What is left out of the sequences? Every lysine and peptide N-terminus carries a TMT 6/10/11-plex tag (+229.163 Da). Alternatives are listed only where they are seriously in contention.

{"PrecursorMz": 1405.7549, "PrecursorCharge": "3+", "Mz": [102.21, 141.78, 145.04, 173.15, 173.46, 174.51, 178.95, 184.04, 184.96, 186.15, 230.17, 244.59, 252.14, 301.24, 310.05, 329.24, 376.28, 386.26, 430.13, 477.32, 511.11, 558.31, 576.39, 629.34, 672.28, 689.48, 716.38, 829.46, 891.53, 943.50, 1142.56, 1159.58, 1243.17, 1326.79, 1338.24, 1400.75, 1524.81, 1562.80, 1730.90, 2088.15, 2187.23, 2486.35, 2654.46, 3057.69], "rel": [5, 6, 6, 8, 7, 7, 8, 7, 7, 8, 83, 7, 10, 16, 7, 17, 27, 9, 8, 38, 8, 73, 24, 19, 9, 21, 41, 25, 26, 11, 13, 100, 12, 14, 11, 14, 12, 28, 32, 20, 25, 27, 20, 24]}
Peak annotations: 376.28 [y1], 477.32 [y2], 576.39 [y3], 689.48 [y4], 891.53 [y6], 1562.80 [y13], 1730.90 [y15], 2088.15 [y16], 2187.23 [y17], 329.24 [b1], 558.31 [b3], 629.34 [b4], 716.38 [b5], 829.46 [b6], 943.50 [b7], 1159.58 [b9], 1142.56 [b9-NH3], 301.24 [a1], 230.17 [cleaved tag]
Rank 1: VNDASINTDPATIASTIDVKPAPSAAETDSDIVTK, probability 90%
Modified residues: only the fixed ones
Chemical formula: C173[13C]12H307N42[15N]3O65
Precursor mass error: +0.3 ppm
Backbone bonds with an ion: 16 of 34
Protein: Tax1 binding protein 1 (TAX1BP1, A0A8I3RZI9)
Location: 486-520
Protein's organism: Canis lupus
Neutral mass: 4214.243 Da
Order not shown by the fragments: N2-D3, T8-D9, P10-D18, P21-A22, P23-D29, S30-D31

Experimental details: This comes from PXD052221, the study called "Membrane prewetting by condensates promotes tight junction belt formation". Organism: Canis lupus familiaris. Conditions of this sample: strain: MDCK-II. Digested with trypsin. Instrument = Orbitrap Fusion Lumos.